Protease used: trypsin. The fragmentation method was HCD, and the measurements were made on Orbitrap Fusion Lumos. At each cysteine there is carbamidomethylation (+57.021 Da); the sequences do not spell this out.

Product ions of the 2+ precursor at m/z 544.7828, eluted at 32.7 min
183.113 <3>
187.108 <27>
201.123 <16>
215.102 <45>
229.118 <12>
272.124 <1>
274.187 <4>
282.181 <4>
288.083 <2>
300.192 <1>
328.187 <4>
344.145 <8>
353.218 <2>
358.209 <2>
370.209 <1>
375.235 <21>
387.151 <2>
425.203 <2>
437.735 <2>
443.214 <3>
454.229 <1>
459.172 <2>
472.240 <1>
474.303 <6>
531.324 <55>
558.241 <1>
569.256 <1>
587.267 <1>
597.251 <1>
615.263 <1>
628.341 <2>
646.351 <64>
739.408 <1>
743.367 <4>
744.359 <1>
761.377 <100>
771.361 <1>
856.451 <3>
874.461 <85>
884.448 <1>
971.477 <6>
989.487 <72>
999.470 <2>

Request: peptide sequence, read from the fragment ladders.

The precursor is at m/z 544.7828, its charge is 2+, and its neutral mass is 1087.551 Da.

y series, C-terminal residue first, counted from water plus a proton (19.018):
y2 274.187: +255.169 = a gap (could be R + V, in either order)
y3 375.235: +101.048 = T
y4 474.303: +99.068 = V
y5 531.324: +57.021 = G
y6 646.351: +115.027 = D
y7 761.377: +115.026 = D
y8 874.461: +113.084 = L/I
y9 989.487: +115.026 = D
MH+ minus the last y ion: 99.07 = V

b series, read from the N-terminus, starting from a proton (1.007):
b2 215.102: +214.095 = a gap (could be D + V, in either order)
b3 328.187: +113.085 = L/I
b4 443.214: +115.027 = D
b5 558.241: +115.027 = D
b6 615.263: +57.022 = G

Putting the steps together: VDLDDGVT[255.169 Da]. This is not a full sequence. Leu and Ile weigh the same, so both are written L.

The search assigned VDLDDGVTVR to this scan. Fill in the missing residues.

255.169: VR, 255.170 by calculation
The peptide's calculated mass is 1087.551 Da.

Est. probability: 0.99
Fragment matches: int. VT-H2O (183.113); a2 (187.108); int. VT (201.123); b2 (215.102); int. DL (229.118); int. DGV (272.124); y2 (274.187); int. DDG (288.083); a3 (300.192); b3 (328.187); int. DLD (344.145); y3-NH3 (358.209); y3 (375.235); int. DDGV (387.151); b4-H2O (425.203); y8++ (437.735); b4 (443.214); int. DLDD (459.172); y4 (474.303); y5 (531.324); b5 (558.241); a6 (587.267); b6-H2O (597.251); b6 (615.263); y6-H2O (628.341); y6 (646.351); y7-H2O (743.367); y7-NH3 (744.359); y7 (761.377); y8-H2O (856.451); y8 (874.461); y9-H2O (971.477); y9 (989.487)